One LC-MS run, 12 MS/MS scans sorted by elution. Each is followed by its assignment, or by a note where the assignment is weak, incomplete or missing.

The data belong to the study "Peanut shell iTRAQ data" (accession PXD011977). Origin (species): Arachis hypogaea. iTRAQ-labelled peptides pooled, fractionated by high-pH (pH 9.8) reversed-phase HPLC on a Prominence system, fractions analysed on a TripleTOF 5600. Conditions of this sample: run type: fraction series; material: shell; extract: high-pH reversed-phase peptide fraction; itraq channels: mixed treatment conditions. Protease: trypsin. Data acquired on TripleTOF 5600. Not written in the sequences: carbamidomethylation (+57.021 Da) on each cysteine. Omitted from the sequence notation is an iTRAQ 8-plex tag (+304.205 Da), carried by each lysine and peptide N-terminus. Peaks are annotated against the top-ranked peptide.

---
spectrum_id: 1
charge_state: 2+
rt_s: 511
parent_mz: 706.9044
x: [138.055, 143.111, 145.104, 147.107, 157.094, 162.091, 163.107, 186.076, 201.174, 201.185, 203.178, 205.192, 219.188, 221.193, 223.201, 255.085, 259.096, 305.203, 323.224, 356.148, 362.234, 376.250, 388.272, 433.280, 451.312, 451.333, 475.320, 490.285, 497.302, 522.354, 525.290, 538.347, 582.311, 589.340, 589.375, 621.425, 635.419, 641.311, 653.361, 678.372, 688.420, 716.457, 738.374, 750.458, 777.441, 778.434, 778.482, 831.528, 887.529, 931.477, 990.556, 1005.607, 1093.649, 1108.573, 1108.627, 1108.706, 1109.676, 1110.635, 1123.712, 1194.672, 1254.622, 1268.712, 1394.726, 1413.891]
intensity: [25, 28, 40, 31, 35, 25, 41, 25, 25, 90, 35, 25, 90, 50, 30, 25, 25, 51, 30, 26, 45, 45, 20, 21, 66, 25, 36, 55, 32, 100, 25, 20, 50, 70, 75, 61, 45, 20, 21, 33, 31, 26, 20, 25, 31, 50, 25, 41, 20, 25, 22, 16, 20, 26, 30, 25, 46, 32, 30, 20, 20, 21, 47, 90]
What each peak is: {"y_1": 451.312, "b_3": 582.311, "b_5": 778.434, "b_1": 362.234, "y_5": 831.528, "a_2": 497.302, "y_4-H2O": 716.457, "b_2": 525.290, "y_2": 538.347}
Rank 1: GYGPVPSK (85%)
Chemical formula: C51[13C]14H105N15[15N]2O17
Order not shown by the fragments: P4-V5

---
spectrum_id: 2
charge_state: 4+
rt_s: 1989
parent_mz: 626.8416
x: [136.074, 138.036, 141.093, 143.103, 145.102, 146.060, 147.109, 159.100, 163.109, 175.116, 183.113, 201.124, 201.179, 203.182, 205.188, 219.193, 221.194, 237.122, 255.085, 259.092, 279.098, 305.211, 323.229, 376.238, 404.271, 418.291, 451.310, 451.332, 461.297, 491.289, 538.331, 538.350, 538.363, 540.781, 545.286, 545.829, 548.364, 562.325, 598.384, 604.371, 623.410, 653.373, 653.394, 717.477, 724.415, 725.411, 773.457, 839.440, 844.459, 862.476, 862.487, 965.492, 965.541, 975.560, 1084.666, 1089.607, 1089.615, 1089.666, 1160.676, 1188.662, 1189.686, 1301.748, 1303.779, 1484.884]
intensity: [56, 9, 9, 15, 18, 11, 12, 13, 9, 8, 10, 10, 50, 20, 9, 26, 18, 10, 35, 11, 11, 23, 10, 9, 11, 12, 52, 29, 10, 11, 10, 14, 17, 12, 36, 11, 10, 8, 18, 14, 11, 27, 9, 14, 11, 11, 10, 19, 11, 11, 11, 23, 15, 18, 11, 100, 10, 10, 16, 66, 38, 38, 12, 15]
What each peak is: none made
Rank 1: no confident match

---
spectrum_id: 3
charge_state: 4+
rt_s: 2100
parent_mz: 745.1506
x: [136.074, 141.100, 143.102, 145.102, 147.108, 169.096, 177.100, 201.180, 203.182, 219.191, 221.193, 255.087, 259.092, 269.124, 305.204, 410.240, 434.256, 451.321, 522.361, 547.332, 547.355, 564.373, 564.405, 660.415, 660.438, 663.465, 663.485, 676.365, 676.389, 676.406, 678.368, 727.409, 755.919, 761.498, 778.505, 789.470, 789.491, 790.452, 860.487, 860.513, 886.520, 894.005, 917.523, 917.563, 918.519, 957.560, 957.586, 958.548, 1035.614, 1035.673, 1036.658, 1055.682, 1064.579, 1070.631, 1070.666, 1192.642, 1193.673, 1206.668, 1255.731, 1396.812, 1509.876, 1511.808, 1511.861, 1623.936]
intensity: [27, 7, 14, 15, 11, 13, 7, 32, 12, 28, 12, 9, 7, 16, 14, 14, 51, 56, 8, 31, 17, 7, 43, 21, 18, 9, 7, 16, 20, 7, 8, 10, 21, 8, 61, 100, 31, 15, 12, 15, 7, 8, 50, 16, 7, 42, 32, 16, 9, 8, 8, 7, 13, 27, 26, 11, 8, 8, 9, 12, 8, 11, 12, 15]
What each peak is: none made
Rank 1: not identified

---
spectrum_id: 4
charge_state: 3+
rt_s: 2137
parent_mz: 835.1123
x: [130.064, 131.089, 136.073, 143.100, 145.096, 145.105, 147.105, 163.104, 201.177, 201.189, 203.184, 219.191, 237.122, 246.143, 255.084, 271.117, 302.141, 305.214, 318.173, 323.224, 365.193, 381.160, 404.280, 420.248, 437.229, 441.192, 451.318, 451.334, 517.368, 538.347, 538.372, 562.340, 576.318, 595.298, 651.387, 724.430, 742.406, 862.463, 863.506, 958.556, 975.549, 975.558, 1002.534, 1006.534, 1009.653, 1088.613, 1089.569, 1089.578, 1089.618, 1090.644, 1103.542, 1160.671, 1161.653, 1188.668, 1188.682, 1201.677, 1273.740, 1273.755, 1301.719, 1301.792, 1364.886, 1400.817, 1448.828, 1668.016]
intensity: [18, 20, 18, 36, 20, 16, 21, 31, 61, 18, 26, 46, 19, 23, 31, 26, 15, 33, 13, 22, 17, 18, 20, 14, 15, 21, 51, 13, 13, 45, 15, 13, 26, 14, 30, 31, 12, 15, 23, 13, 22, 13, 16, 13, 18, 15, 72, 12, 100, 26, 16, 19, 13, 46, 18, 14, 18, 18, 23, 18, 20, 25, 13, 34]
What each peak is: none made
Rank 1: none found

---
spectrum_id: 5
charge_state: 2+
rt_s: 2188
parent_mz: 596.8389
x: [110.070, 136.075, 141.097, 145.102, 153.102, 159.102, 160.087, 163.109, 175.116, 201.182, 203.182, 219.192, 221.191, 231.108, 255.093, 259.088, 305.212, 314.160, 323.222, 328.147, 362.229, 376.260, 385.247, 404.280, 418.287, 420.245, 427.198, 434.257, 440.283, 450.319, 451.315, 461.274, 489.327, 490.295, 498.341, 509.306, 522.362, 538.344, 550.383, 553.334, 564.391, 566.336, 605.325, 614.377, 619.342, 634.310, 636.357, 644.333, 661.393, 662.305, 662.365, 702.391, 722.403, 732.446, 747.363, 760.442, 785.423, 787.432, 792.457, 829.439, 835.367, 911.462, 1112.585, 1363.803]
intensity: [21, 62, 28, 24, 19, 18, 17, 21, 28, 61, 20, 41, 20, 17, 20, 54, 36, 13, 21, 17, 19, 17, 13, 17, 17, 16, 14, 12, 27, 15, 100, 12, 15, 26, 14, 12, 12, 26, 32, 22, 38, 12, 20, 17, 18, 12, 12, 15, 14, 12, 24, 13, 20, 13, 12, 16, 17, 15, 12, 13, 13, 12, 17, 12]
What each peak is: none made
Rank 1: unidentified

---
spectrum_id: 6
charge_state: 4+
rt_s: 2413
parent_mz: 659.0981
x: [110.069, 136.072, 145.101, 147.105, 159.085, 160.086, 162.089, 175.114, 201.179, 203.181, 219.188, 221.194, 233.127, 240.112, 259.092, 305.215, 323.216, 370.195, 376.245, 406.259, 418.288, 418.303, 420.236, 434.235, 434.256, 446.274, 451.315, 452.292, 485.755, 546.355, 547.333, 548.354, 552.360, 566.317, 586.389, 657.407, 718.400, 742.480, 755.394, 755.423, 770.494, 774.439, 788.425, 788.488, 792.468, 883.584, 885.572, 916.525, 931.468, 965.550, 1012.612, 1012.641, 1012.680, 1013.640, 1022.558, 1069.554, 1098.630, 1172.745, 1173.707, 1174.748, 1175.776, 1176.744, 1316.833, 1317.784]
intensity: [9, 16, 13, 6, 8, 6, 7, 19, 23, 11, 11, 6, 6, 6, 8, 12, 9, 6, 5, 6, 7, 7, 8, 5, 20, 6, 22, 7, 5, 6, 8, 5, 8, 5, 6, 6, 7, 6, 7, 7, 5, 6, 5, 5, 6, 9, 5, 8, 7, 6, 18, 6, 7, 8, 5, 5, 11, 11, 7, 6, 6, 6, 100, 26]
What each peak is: none made
Rank 1: unknown

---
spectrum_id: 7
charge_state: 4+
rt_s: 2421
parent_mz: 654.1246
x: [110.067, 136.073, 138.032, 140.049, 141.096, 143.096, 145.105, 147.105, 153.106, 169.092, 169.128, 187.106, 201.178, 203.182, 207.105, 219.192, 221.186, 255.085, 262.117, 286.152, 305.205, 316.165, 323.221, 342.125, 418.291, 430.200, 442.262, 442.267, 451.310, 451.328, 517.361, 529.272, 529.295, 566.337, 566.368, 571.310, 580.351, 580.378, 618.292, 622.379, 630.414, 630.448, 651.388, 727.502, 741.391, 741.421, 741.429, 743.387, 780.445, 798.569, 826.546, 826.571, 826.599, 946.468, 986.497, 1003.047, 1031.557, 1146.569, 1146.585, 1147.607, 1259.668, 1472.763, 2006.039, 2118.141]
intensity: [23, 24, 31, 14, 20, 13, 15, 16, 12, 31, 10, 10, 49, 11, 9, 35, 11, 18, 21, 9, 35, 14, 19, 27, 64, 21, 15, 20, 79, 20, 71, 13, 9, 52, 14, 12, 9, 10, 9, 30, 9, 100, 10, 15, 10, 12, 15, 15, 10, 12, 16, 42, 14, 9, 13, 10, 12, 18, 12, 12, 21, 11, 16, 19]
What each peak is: none made
Rank 1: unidentified

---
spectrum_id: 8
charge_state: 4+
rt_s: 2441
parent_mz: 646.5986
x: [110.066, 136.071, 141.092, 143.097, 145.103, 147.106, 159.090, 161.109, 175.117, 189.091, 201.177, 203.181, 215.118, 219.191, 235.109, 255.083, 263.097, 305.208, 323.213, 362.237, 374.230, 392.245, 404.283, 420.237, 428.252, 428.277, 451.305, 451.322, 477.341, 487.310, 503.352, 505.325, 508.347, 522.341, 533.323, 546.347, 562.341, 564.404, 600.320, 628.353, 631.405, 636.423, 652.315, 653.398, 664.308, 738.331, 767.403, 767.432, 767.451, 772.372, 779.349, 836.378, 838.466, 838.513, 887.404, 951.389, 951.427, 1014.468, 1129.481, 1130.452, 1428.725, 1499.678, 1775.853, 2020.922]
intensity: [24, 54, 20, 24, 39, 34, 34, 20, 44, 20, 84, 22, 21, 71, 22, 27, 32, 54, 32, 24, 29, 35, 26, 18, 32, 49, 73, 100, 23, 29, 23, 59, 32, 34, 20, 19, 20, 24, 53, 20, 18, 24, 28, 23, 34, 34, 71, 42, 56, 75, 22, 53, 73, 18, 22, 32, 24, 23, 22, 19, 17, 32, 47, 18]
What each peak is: none made
Rank 1: unknown

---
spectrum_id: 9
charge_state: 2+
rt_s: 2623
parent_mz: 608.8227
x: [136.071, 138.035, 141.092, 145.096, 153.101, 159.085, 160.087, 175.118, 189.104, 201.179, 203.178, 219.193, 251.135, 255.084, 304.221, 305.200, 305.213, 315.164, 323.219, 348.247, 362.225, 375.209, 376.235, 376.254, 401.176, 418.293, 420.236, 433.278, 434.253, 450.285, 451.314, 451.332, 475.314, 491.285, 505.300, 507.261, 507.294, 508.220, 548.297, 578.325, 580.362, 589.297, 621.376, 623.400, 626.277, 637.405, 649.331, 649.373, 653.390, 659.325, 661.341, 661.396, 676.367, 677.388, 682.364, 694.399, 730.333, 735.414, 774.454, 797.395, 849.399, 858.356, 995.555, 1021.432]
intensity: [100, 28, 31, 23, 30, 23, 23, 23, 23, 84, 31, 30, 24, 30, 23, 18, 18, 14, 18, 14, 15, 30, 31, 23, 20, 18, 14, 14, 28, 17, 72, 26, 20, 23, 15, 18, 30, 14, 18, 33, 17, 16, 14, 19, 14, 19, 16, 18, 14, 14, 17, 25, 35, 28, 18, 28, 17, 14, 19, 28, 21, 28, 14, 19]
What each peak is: none made
Rank 1: unknown

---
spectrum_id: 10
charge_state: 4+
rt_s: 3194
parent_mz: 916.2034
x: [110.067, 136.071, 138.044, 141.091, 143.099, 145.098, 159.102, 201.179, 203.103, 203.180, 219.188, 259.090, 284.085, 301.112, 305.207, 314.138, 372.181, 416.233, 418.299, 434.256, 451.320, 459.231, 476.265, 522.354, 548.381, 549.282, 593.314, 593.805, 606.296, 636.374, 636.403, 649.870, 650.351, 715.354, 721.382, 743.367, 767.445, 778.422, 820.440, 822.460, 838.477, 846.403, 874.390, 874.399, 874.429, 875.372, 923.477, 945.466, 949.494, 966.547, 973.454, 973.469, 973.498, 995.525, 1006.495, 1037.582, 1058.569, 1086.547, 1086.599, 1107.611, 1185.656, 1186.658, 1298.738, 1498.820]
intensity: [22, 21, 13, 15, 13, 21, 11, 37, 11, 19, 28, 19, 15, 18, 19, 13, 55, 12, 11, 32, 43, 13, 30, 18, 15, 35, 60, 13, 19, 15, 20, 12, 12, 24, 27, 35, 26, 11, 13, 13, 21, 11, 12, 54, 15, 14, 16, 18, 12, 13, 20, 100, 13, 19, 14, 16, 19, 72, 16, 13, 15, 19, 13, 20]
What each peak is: {"y_1": 451.320, "b_1": 434.256, "y_4": 767.445, "y_5": 838.477, "y_3": 636.403, "y_2": 522.354, "y_7": 1037.582, "y_6": 966.547, "y_6-NH3": 949.494}
Rank 1: ENGHMVIVIAEGAGQDLLTEENAQAMNAK (90%)
Chemical formula: C141[13C]14H257N43[15N]2O52S2
Order not shown by the fragments: N2-N22

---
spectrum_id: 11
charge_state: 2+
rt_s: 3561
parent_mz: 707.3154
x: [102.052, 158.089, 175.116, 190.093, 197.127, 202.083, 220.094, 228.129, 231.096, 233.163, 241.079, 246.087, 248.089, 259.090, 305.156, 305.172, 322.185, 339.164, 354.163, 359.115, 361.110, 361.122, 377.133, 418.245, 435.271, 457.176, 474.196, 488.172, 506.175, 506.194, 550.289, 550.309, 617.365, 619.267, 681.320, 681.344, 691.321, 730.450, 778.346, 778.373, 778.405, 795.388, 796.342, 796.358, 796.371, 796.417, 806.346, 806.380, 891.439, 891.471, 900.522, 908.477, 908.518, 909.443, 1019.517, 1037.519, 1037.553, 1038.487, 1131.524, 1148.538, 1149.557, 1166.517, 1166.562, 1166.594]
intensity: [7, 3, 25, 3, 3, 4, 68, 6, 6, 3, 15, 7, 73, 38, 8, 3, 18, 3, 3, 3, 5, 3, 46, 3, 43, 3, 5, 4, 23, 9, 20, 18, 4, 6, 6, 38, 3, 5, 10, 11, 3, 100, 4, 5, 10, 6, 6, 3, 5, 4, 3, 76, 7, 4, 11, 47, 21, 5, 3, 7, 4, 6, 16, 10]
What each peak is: none made
Rank 1: no confident match

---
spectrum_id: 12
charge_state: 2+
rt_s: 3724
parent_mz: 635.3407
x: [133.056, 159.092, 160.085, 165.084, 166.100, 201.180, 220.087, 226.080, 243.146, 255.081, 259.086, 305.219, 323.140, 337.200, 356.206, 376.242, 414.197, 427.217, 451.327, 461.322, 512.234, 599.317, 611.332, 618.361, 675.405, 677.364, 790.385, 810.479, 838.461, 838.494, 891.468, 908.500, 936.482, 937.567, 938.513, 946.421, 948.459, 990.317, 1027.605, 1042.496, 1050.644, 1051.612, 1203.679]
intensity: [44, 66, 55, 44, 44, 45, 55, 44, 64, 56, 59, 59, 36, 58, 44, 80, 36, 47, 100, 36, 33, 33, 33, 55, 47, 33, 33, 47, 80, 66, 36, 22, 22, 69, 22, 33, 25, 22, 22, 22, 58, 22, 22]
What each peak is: none made
Rank 1: no peptide assigned